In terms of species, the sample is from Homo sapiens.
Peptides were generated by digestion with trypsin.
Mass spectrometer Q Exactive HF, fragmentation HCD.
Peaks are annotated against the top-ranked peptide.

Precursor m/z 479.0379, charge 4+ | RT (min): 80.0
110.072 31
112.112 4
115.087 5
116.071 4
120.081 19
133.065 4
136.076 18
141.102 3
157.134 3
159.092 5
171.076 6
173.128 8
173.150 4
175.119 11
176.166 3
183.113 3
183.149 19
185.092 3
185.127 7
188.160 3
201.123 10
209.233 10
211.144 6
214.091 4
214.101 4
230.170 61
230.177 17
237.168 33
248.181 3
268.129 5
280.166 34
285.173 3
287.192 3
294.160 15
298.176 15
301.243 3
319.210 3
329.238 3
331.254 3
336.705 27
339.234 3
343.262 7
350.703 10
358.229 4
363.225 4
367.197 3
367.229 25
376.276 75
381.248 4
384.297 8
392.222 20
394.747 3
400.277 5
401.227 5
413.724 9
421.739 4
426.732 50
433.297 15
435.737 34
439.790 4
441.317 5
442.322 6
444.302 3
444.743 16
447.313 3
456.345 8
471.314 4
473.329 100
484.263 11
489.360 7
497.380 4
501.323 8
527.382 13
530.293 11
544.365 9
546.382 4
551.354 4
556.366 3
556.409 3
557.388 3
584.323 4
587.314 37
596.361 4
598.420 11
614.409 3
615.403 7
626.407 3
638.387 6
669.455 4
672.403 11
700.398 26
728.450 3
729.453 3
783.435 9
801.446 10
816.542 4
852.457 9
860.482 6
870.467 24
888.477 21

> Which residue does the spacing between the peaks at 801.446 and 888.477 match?
The gap comes to 87.031. The residue that fits is serine (S), residue mass 87.032.

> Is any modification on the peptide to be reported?
Yes. Modification(s): a TMT 6/10/11-plex tag on the N-terminus and a TMT 6/10/11-plex tag on K14.

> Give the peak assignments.
376.276 [y(1)+]; 473.329 [y(2)+]; 237.168 [y(2)++]; 544.365 [y(3)+]; 615.403 [y(4)+]; 367.229 [b(1)+]; 530.293 [b(2)+]; 587.314 [b(3)+]; 294.160 [b(3)++]; 700.398 [b(4)+]; 350.703 [b(4)++]; 801.446 [b(5)+]; 401.227 [b(5)++]; 888.477 [b(6)+]; 444.743 [b(6)++]; 783.435 [b(5)-H2O+]; 392.222 [b(5)-H2O++]; 870.467 [b(6)-H2O+]; 435.737 [b(6)-H2O++]; 484.263 [b(7)-H2O++]; 584.323 [b(9)-H2O++]; 339.234 [a(1)+]; 672.403 [a(4)+]; 860.482 [a(6)+]; 157.134 [int LA-CO]; 173.128 [int IS-CO]; 183.113 [int IS-H2O]; 183.149 [int PI-CO]; 185.092 [int SP]; 185.127 [int LA]; 201.123 [int IS]; 211.144 [int PI]; 280.166 [int SPI-H2O]; 298.176 [int SPI]; 110.072 [imm(H)]; 136.076 [imm(Y)]; 230.170 [cleaved tag]

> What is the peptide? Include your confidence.
[TMT6plex]-HYGITSPISLAAPK[TMT6plex] (almost certain)

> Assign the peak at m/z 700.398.
Ion b(4)+ is the peak at m/z 700.398: the first 4 residues (HYGI), charge 1+.

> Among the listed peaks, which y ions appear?
y1, y2, y3 and y4.

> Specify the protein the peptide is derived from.
Poly(A) polymerase alpha (PAPOLA, P51003), residues 19 to 32.

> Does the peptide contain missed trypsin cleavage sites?
There are none.